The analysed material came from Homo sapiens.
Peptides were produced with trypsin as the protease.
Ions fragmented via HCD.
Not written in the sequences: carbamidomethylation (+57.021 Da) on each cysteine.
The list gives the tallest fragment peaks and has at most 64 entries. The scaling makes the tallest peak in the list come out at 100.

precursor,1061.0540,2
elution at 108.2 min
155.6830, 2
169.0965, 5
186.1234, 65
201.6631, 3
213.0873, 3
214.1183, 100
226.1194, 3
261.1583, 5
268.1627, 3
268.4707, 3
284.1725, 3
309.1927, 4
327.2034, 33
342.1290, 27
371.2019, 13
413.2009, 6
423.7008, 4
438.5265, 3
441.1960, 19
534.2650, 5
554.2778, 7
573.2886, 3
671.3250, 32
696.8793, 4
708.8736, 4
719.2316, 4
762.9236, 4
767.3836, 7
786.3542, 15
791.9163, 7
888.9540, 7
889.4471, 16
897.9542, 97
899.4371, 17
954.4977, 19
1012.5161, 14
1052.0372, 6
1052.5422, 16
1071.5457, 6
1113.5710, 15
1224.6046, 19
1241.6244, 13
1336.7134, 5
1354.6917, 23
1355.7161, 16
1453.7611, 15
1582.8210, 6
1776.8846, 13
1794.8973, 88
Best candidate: NVIPDEVLQTLLDHYSHK (confidence 99%)
Elemental formula: C95H149N25O30 | Calculated monoisotopic mass: 2120.0902 Da | Precursor error: +1.5 ppm | Explained intensity: 90% | Species: Homo sapiens | Observed mass: 2120.093 Da
Fragment assignments: 186.1234 [a2] | 213.0873 [int PD] | 214.1183 [b2] | 284.1725 [y2] | 309.1927 [b3-H2O] | 327.2034 [b3] | 342.1290 [int PDE] | 371.2019 [y3] | 441.1960 [int PDEV] | 534.2650 [y4] | 554.2778 [int PDEVL] | 671.3250 [y5] | 767.3836 [b7] | 786.3542 [y6] | 791.9163 [y13^2] | 888.9540 [y15-H2O^2] | 889.4471 [y15-NH3^2] | 897.9542 [y15^2] | 899.4371 [y7] | 954.4977 [y16^2] | 1012.5161 [y8] | 1052.0372 [precursor-H2O^2] | 1052.5422 [precursor-NH3^2] | 1113.5710 [y9] | 1224.6046 [y10-NH3] | 1241.6244 [y10] | 1336.7134 [y11-H2O] | 1354.6917 [y11] | 1453.7611 [y12] | 1582.8210 [y13] | 1776.8846 [y15-H2O] | 1794.8973 [y15]